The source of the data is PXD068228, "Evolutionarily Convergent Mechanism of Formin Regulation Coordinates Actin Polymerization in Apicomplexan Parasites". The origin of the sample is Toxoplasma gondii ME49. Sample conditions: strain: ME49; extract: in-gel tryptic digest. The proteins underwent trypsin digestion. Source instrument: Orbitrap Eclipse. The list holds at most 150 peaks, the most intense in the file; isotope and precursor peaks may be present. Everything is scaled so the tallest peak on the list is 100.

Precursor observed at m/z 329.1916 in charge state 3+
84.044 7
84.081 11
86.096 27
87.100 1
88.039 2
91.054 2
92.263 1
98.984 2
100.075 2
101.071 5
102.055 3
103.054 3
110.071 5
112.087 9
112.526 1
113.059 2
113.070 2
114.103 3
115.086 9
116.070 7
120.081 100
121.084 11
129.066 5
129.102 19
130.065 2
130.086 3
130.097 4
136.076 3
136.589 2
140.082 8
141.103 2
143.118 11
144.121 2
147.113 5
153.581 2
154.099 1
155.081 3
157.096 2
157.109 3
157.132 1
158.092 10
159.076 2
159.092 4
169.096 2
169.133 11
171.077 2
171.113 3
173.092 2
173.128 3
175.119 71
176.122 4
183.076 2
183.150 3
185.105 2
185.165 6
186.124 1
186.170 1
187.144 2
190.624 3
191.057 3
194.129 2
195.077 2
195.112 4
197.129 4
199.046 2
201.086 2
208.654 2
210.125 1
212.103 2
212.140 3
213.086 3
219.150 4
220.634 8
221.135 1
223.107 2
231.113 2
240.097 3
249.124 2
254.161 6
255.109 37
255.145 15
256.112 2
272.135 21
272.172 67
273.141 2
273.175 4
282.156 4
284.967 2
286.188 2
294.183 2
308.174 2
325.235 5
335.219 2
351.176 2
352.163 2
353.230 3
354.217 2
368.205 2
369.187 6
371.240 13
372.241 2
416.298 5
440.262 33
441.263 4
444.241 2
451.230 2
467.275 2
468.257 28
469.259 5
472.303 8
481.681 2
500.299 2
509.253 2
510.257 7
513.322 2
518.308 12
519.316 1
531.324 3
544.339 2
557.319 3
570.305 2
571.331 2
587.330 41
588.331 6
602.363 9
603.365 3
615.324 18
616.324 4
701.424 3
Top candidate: DRPVFVPR
Estimated confidence: 99%
PTMs: none; Theoretical neutral mass: 984.5505 Da; Mass error: +2.5 ppm; Matched intensity: 63%; Bond coverage: 6 of 7; Source protein: RNA pseudouridine synthase superfamily protein (TGME49_306660, S8EVM2); Residues: 4702-4709; Precursor neutral mass: 984.553 Da
Peak assignments:
y1+	175.119
y2+	272.172
y2++	136.589
y3+	371.240
y3++	186.124
y4+	518.308
b2+	272.135
b3+	369.187
b4+	468.257
b5+	615.324
y1-H2O+	157.109
y1-NH3+	158.092
y2-H2O+	254.161
y2-NH3+	255.145
y3-H2O+	353.230
y3-NH3+	354.217
y4-H2O+	500.299
b2-NH3+	255.109
b3-H2O+	351.176
b3-NH3+	352.163
b4-NH3+	451.230
a1+	88.039
a4+	440.262
a5+	587.330
int. PV-CO	169.133
int. PV	197.129
Imm-R-NH3	112.087
Imm-F	120.081
Imm-F isotope	121.084
y1+ isotope	176.122
b2-NH3+ isotope	256.112
b2+ isotope	273.141
y2+ isotope	273.175
y3+ isotope	372.241
a4+ isotope	441.263
b4+ isotope	469.259
y4+ isotope	519.316
a5+ isotope	588.331
b5+ isotope	616.324